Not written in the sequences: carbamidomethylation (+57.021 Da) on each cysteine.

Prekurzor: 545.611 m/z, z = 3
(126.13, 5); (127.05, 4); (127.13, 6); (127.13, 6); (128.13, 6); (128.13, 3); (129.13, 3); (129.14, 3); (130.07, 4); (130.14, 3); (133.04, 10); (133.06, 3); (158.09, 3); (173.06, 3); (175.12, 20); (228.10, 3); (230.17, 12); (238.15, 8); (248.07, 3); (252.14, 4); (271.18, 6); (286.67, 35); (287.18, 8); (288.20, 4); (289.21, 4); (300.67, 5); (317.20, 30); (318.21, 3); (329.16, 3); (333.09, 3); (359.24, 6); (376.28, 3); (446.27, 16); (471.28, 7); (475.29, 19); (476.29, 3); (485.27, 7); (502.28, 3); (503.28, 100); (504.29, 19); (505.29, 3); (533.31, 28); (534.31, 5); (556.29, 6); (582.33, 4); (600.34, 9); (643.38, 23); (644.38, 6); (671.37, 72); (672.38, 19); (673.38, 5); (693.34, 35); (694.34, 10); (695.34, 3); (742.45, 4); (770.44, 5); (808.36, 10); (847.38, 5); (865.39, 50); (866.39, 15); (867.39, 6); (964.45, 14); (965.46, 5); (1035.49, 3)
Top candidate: AT[Phospho]PYSAHGKPTRLR - 0.90
Mods: phosphorylation on T2 | Calculated mass: 1633.8090 Da | Backbone bonds with an ion: 5 of 13
Peak annotations: 175.12 -> y1 | 252.14 -> b3-H3PO4 | 502.28 -> b5-H3PO4 | 582.33 -> b5-H2O | 600.34 -> b5 | 643.38 -> y11++ or a6 | 671.37 -> b6 | 672.38 -> b6 isotope | 770.44 -> y6 | 808.36 -> b7 | 847.38 -> b8-H2O | 865.39 -> b8 | 866.39 -> b8 isotope | 964.45 -> y8 | 965.46 -> y8 isotope

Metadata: Sample source (organism): Mus musculus. Fragment masses are of low resolution, good to about 0.5 m/z.